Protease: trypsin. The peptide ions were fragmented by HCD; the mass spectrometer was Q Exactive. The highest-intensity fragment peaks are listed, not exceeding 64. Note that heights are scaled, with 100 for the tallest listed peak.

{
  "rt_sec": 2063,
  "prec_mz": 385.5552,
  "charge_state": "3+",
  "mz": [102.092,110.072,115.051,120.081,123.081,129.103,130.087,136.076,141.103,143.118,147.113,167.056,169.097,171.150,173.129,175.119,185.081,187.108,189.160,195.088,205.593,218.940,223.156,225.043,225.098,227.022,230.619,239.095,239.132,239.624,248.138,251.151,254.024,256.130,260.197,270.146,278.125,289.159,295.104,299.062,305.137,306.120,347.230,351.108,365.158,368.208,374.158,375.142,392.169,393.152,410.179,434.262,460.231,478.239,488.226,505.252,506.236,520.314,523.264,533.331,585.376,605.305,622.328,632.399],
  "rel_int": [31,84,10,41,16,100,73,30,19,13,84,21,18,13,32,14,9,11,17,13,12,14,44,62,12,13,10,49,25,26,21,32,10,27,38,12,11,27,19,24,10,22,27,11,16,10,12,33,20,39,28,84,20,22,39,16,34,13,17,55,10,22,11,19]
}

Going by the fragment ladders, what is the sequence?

Neutral mass 1153.644 Da (precursor m/z 385.5552, 3+).

y ladder from the C-terminus, baseline water + proton = 19.018:
y1 147.113: +128.095 = K
y2 260.197: +113.084 = L/I
y3 347.230: +87.033 = S
y4 434.262: +87.032 = S
y5 533.331: +99.069 = V
y6 632.399: +99.068 = V
Whole peptide (MH+) minus the last y ion: 522.25 = a gap that this step does not resolve

b ladder (N-terminus first), start = proton (1.007):
b? 410.179: +409.172 = a gap that this step does not resolve
b? 523.264: +113.085 = L/I
b? 622.328: +99.064 = V

From these steps alone: {409.172}LVVSSLK. L stands for leucine or isoleucine, which have the same mass.

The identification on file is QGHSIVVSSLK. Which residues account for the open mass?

409.172: QGHS, 409.171 by calculation
Calculated mass 1153.646 Da; observed 1153.644 Da.

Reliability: very high
Matched peaks: y(1)+ 147.113, y(2)+ 260.197, y(3)+ 347.230, y(4)+ 434.262, y(5)+ 533.331, y(6)+ 632.399, b(4)+ 410.179, b(4)++ 205.593, b(5)+ 523.264, b(6)+ 622.328, y(1)-H2O+ 129.103, y(1)-NH3+ 130.087, b(3)-H2O+ 305.137, b(3)-NH3+ 306.120, b(4)-H2O+ 392.169, b(4)-NH3+ 393.152, b(5)-H2O+ 505.252, b(5)-NH3+ 506.236, b(6)-NH3+ 605.305, internal VS-H2O 169.097, internal VS 187.108, internal GH 195.088, internal HS 225.098, imm. H 110.072